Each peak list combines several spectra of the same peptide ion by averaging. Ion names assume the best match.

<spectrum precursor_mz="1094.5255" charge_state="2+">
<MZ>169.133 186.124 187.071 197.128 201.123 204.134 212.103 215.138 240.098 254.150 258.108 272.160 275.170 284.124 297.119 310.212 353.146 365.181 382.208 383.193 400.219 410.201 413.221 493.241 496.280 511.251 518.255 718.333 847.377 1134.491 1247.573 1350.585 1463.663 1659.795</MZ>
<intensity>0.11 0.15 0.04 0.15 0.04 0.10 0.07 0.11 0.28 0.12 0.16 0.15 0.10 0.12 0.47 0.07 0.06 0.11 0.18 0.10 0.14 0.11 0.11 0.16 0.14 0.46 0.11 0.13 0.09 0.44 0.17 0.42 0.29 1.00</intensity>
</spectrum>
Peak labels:
m/z 204.134: y2
m/z 275.170: y3
m/z 518.255: y5
m/z 718.333: y7
m/z 847.377: y8
m/z 1134.491: y11
m/z 1247.573: y12
m/z 1350.585: y13
m/z 1463.663: y14
m/z 1659.795: y16
m/z 258.108: b2
m/z 186.124: y2-H2O
m/z 240.098: b2-H2O
m/z 297.119: b3-H2O
m/z 410.201: b4-H2O
m/z 511.251: b5-H2O
m/z 169.133: int. PV-CO
m/z 187.071: int. GE
m/z 197.128: int. PV
m/z 215.138: int. LT
m/z 254.150: int. GLT-H2O
m/z 272.160: int. GLT
m/z 310.212: int. PVL
m/z 400.219: int. QGLT
m/z 413.221: int. PVLC
Top hit: EQGLTPVLCIGETEAENEAGK (confidence 0.99)
Mods: none
Organism: Escherichia coli

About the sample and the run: The sample was obtained from Escherichia coli. The fragments were produced by HCD.